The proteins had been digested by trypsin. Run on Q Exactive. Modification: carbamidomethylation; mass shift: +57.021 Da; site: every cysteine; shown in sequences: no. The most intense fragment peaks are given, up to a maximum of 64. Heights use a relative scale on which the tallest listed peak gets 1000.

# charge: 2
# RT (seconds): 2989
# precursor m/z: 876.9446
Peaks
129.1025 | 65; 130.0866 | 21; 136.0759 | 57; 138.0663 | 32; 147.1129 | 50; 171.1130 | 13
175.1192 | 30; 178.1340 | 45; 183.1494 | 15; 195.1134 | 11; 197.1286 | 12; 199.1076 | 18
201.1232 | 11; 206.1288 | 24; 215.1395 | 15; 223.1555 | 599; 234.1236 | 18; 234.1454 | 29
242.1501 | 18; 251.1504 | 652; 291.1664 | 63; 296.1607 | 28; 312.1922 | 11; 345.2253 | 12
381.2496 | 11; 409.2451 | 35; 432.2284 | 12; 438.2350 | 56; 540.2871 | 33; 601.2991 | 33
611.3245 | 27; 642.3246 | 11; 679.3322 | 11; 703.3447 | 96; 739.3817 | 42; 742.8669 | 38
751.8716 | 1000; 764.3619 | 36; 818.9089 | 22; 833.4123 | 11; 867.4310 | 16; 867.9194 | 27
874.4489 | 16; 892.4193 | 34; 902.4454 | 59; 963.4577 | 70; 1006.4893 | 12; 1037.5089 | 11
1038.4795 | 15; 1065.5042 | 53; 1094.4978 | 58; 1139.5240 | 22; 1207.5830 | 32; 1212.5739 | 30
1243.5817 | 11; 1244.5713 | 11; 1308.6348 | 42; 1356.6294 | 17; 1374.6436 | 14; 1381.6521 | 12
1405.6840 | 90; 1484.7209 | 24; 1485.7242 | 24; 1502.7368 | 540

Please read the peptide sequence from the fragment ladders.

Precursor m/z 876.9446 at 2+ works out to 1751.875 Da neutral mass.

y series (read from the C-terminus; start 19.018, water plus a proton):
y1 147.1129: +128.0951 = K
y2 234.1454: +87.0325 = S
y3 291.1664: +57.0210 = G
y4 438.2350: +147.0686 = F
y5 601.2991: +163.0641 = Y
y6 764.3619: +163.0628 = Y
y7 892.4193: +128.0574 = Q
y8 963.4577: +71.0384 = A
y9 1094.4978: +131.0401 = M
y10 1207.5830: +113.0852 = L/I
y11 1308.6348: +101.0518 = T
y12 1405.6840: +97.0492 = P
y13 1502.7368: +97.0528 = P
Difference between MH+ and the last y ion: 250.15 = a mass that would fit H + L/I

These singly charged ions give only part of the sequence: (250.15 Da)PPTLMAQYYFGSK. L stands for leucine or isoleucine, which have the same mass.

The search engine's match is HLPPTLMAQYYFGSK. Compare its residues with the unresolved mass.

250.15: HL, 250.143 by calculation
Whole peptide: calculated 1751.871 Da, measured 1751.875.

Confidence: high, 99%
Peak assignments: y1-H2O at 129.1025, y1-NH3 at 130.0866, Imm-Y at 136.0759, y1 at 147.1129, internal PT-CO at 171.1130, internal PP at 195.1134, internal TL-H2O at 197.1286, internal PT at 199.1076, internal TL at 215.1395, a2 at 223.1555, y2 at 234.1454, b2 at 251.1504, y3 at 291.1664, internal PPT at 296.1607, internal PTL at 312.1922, internal LPPT at 409.2451, y4 at 438.2350, internal PPTLM at 540.2871, y5 at 601.2991, internal PPTLMA at 611.3245, internal PTLMAQ at 642.3246, y12++ at 703.3447, y13-H2O++ at 742.8669, y13++ at 751.8716, y6 at 764.3619, y7 at 892.4193, y8 at 963.4577, y9 at 1094.4978, y10 at 1207.5830, y11 at 1308.6348, y12 at 1405.6840, y13-H2O at 1484.7209, y13-H2O isotope at 1485.7242, y13 at 1502.7368